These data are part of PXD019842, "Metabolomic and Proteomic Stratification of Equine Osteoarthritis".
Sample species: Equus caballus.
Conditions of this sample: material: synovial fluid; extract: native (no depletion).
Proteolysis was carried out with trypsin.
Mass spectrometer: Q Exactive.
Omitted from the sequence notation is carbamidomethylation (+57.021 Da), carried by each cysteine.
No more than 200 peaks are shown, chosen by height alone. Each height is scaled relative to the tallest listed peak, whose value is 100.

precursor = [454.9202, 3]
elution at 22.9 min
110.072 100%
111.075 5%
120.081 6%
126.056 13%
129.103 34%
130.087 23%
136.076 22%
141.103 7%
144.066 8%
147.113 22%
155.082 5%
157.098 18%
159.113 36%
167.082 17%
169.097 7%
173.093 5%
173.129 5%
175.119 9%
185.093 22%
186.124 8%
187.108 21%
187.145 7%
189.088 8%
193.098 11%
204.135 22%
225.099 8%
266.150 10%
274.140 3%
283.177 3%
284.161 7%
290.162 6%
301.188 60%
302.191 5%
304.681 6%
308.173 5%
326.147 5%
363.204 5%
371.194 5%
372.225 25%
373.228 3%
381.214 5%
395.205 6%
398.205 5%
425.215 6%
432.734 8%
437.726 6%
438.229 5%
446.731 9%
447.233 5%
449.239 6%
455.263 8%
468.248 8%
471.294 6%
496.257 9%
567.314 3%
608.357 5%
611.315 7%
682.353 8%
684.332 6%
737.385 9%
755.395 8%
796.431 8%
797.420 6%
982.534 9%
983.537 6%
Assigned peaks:
m/z 147.113: y1 +K
m/z 204.135: y2 +G
m/z 301.188: y3 +P
m/z 372.225: y4 +A
m/z 471.294: y5 +V
m/z 608.357: y6 +H
m/z 304.681: y6++
m/z 796.431: y8 +TS
m/z 982.534: y10 +SV
m/z 381.214: b4
m/z 468.248: b5 +S
m/z 567.314: b6 +V
m/z 755.395: b8 +TS
m/z 446.731: b9++ +H
m/z 129.103: y1-H2O
m/z 130.087: y1-NH3
m/z 186.124: y2-H2O
m/z 187.108: y2-NH3
m/z 283.177: y3-H2O
m/z 284.161: y3-NH3
m/z 363.204: b4-H2O
m/z 737.385: b8-H2O
m/z 437.726: b9-H2O++
m/z 449.239: precursor-NH3+++
m/z 141.103: int. AP-CO
m/z 155.082: int. PG
m/z 157.098: int. PS-CO
m/z 167.082: int. PS-H2O
m/z 169.097: int. AP
m/z 185.093: int. PS
m/z 189.088: int. TS
m/z 225.099: int. SH
m/z 274.140: int. SVS
m/z 308.173: int. HVA
m/z 326.147: int. TSH
m/z 371.194: int. PSVS
m/z 395.205: int. SHVA
m/z 425.215: int. VTSH
m/z 110.072: imm H
m/z 111.075: imm H isotope
m/z 302.191: y3 isotope
m/z 373.228: y4 isotope
m/z 438.229: b9-H2O++ isotope
m/z 447.233: b9++ isotope
m/z 983.537: y10 isotope
Possible identities:
1. PPSVSVTSHVAPGK - firm, 98%
Mods: none
Elemental formula: C60H99N17O19
Calculated mass: 1361.7303 Da
Error: +6.2 ppm
Explained intensity: 74%
Backbone bonds with an ion: 9 of 13
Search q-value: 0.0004
Specificity: one end was not made by the enzyme